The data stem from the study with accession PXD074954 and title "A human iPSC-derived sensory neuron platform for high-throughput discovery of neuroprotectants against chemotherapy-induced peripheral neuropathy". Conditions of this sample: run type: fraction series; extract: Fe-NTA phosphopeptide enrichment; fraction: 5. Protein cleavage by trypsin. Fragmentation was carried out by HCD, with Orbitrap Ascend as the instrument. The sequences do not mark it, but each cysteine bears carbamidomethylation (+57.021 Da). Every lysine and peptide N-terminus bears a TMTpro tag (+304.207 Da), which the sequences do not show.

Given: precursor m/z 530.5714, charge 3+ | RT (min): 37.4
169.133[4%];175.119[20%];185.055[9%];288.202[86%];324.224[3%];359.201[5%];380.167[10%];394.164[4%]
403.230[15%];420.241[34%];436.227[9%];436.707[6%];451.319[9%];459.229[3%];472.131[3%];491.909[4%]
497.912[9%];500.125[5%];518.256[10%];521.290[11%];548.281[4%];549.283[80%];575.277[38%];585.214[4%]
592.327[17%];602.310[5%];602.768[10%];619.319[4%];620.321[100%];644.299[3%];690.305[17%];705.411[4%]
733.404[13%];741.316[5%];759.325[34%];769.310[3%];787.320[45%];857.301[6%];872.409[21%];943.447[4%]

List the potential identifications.
* DEALS[+79.9663]DGDDLR, probability 99%

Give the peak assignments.
y1 at 175.119; y2 at 288.202; y3 at 403.230; y4 at 518.256; y5 at 575.277; y6 at 690.305; y7 at 857.301; b1 at 420.241; b2 at 549.283; b3 at 620.321; b4 at 733.404; y7-H3PO4 at 759.325; y7-H3PO4++ at 380.167; y8-H3PO4 at 872.409; y8-H3PO4++ at 436.707; y9-H3PO4 at 943.447; b3-H2O at 602.310; a2 at 521.290; a3 at 592.327; a4 at 705.411; precursor-H3PO4+++ at 497.912